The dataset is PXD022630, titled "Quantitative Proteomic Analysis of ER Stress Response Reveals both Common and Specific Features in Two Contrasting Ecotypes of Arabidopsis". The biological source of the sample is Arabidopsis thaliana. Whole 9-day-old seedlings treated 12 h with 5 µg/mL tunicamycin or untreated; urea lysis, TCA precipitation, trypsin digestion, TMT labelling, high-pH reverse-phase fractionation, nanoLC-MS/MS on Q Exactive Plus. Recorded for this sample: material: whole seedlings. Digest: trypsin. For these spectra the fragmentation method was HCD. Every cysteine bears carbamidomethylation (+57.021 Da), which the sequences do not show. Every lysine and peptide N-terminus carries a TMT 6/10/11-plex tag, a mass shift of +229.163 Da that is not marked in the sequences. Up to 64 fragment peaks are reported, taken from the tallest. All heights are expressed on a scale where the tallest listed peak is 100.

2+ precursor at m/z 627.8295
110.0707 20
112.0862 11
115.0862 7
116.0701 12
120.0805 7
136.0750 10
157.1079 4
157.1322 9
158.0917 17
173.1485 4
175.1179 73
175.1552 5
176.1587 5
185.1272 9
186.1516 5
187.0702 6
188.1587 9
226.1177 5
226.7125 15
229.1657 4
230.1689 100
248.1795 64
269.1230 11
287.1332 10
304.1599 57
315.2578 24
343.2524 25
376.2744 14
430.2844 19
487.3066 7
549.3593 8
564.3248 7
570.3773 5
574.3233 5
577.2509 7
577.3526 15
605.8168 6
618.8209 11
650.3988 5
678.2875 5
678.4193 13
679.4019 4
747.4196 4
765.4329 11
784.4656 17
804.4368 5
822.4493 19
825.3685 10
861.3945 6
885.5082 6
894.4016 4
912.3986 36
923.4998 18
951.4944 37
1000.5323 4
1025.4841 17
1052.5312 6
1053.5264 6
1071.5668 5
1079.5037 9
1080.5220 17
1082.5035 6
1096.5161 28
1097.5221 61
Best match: LSFTSGEER
ID confidence: very high
Mods: only the fixed ones; Calculated monoisotopic mass: 1253.6455 Da; Matched intensity: 57%; Cleavages seen: 8 of 8; Observed mass: 1253.644 Da; Specificity: one end was not made by the enzyme
What each peak is:
  230.1689 cleaved tag
  175.1179 y1
  304.1599 y2
  951.4944 b7
  912.3986 y8
  343.2524 b1
  315.2578 a1
  430.2844 b2
  822.4493 b6
  923.4998 a7
  1080.5220 b8
  158.0917 y1-NH3
  577.3526 b3
  112.0862 imm R-NH3
  618.8209 precursor-H2O 2+
  765.4329 b5
  287.1332 y2-NH3
  825.3685 y7
  549.3593 a3
  577.2509 y5
  120.0805 imm F
  187.0702 int GE
  1053.5264 a8 isotope
  1052.5312 a8
  804.4368 b6-H2O
  747.4196 b5-H2O
  157.1079 y1-H2O
  894.4016 y8-H2O